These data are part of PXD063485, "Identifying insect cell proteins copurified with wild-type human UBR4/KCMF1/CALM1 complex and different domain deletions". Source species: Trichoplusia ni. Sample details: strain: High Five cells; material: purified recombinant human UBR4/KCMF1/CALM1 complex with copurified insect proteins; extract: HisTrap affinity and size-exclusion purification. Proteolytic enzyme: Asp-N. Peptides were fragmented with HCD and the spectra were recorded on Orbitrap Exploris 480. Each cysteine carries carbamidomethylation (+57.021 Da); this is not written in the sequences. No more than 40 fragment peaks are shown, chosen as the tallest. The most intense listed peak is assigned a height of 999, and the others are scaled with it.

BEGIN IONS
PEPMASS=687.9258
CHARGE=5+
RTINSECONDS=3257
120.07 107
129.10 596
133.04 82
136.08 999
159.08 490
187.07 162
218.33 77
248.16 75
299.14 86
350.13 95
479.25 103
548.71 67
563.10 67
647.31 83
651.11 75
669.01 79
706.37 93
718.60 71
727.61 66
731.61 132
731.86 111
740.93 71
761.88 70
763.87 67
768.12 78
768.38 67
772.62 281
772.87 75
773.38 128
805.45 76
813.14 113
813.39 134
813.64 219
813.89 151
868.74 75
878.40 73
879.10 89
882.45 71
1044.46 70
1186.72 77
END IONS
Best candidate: DAYYCKECTIQEKDRDGCPKIVNLGSSKT
Estimated confidence: probable
Modified residues: only the fixed ones
Calculated monoisotopic mass: 3434.5905 Da
Bond coverage: 8 of 28
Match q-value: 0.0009
Protein: PHD finger-like domain-containing protein 5A (LOC113492055, A0A7E5VA29)
Residues: 68-96
Order taken from the database: D1-A2, Y4-K6, E7-I21, N23-L24, G25-S27
Ions assigned:
* 120.07 = y1 +T
* 248.16 = y2 +K
* 479.25 = y5 +GSS
* 706.37 = y7 +NL
* 805.45 = y8 +V
* 879.10 = y23 3+
* 187.07 = b2 +DA
* 350.13 = b3 +Y
* 159.08 = a2
* 133.04 = imm(C(cam))
* 136.08 = imm(Y)